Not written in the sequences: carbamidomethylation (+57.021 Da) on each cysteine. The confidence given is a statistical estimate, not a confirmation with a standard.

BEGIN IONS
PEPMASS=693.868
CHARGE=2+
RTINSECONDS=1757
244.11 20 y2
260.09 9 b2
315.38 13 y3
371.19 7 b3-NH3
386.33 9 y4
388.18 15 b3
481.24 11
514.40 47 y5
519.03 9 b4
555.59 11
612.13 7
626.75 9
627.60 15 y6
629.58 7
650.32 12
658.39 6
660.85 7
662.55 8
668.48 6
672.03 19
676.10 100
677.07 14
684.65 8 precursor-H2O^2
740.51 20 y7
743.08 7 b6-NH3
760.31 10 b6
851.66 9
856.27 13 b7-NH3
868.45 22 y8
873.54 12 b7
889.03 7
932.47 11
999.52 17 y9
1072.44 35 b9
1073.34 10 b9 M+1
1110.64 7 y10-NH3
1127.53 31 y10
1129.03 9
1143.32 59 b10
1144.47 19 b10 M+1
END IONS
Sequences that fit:
* MQQMQLLQAAPK 0.99
Modified residues: none | Chemical formula: C59H103N17O17S2 | Taxon: Trypanosoma brucei | Precursor neutral mass: 1385.721 Da | Order not shown by the fragments: M1-Q2, P11-K12

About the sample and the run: The sample was obtained from Trypanosoma brucei. The sample: material: cell lysate; treatment: affinity pull-down with TbUMSBP2 bait; extract: high-salt eluate, SDS-PAGE gel band, tryptic digest. Digestion: trypsin. Spectra were recorded on LTQ Orbitrap using CID fragmentation. Fragment m/z values are accurate only to about 0.5.